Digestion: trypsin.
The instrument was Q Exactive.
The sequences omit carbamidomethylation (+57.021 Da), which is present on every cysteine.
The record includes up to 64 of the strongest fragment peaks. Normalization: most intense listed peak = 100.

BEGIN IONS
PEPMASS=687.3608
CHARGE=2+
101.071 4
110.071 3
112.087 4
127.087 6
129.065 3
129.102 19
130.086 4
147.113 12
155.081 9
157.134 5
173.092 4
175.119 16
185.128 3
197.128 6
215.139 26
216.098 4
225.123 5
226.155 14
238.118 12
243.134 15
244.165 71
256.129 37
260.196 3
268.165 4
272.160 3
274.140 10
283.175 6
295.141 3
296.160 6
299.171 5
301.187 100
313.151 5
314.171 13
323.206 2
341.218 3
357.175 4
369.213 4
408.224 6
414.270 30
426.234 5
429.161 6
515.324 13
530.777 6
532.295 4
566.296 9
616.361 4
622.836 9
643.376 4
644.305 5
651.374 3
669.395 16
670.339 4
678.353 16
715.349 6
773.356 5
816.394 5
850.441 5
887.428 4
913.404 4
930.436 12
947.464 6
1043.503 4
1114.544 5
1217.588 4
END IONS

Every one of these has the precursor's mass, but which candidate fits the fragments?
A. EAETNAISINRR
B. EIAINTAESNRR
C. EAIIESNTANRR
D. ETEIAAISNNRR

B, namely EIAINTAESNRR. Tally of matched b and y ions: 3 for A, 9 for B, 6 for C and 3 for D.

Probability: 99%
Matched peaks: {"y1": 175.119, "y4": 532.295, "y8": 947.464, "y9^2": 530.777, "y10^2": 566.296, "y11^2": 622.836, "b2": 243.134, "b3": 314.171, "b10": 1043.503, "y5-NH3": 644.305, "y6-NH3": 715.349, "y7-NH3": 816.394, "y8-NH3": 930.436, "b2-H2O": 225.123, "b3-H2O": 296.160, "a2": 215.139, "precursor-H2O^2": 678.353, "internal AIN": 299.171, "immonium R-NH3": 112.087}